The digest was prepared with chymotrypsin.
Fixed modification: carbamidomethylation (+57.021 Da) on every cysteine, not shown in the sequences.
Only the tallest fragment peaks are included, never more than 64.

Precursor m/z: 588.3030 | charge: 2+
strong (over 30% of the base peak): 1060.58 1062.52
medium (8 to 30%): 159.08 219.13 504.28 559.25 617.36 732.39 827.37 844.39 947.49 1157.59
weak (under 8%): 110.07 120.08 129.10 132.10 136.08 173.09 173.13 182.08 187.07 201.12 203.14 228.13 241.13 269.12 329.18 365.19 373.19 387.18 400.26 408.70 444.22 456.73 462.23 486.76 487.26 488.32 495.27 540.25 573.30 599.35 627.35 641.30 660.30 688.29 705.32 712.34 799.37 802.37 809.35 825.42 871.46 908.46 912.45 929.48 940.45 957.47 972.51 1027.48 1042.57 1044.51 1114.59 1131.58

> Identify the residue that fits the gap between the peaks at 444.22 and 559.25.
A residue mass of 115.03, that of aspartate (D), matches the observed gap of 115.03.

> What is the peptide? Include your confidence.
DATRDERISL
How sure: 99%

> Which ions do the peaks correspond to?
132.10 y1 | 159.08 a2 | 173.09 internal-AT | 187.07 b2 | 201.12 y2-H2O | 219.13 y2 | 373.19 internal-TRD | 444.22 b4 | 486.76 y8-NH3++ | 488.32 y4 | 495.27 y8++ | 559.25 b5 | 599.35 y5-H2O | 617.36 y5 | 660.30 a6 | 688.29 b6 | 732.39 y6 | 827.37 b7-NH3 | 844.39 b7 | 871.46 y7-NH3 | 929.48 a8 | 940.45 b8-NH3 | 957.47 b8 | 972.51 y8-NH3 | 1027.48 b9-NH3 | 1042.57 y9-H2O | 1044.51 b9 | 1060.58 y9

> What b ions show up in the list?
b2, b4, b5, b6, b7, b8 and b9.

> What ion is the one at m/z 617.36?
m/z 617.36 is labelled y5, which refers to the last 5 residues (ERISL), charge 1+.